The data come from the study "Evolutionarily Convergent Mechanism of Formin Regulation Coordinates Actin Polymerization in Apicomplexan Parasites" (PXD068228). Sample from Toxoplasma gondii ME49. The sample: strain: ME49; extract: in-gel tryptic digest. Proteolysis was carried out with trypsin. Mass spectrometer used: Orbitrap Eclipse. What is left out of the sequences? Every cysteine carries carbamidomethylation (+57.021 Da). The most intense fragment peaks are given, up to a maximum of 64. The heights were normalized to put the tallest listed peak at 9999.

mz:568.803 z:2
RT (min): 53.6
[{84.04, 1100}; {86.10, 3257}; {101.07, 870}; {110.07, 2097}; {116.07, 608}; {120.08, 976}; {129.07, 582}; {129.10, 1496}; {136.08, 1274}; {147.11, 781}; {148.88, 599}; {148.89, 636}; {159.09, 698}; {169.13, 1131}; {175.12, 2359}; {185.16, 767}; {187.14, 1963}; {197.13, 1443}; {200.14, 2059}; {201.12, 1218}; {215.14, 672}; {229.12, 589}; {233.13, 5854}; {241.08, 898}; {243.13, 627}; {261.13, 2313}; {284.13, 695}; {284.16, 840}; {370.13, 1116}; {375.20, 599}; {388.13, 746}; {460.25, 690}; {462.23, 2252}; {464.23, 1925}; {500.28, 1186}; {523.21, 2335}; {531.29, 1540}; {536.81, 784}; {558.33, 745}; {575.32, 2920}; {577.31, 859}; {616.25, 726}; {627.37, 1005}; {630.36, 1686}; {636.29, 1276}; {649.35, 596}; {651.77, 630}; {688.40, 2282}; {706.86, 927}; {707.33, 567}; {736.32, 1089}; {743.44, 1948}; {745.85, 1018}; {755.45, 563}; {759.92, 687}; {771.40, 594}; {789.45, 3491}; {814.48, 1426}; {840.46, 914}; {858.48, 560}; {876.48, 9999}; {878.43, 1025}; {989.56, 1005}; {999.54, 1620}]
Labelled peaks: Imm-E-H2O 84.04 | Imm-L/I 86.10 | y1 175.12 | internal TL-CO 187.14 | b2-CH4SO 197.13 | internal LS 201.12 | internal TL 215.14 | a2 233.13 | b2 261.13 | b3-CH4SO 284.16 | y3 375.20 | y4 462.23 | y5 575.32 | y6 688.40 | y7 789.45 | y8 876.48 | y9 989.56
Candidate: M[Oxidation]LSTLLSAER
How sure: confident
Other contenders: -
Mods: oxidation on M1
Molecular formula: C47H85N13O17S
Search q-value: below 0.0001
Protein match: Alpha-carbonic anhydrase domain-containing protein (TGME49_297070, S8FBC4)
Residues: 341-350
Measured neutral mass: 1135.591 Da
Order taken from the database: A8-E9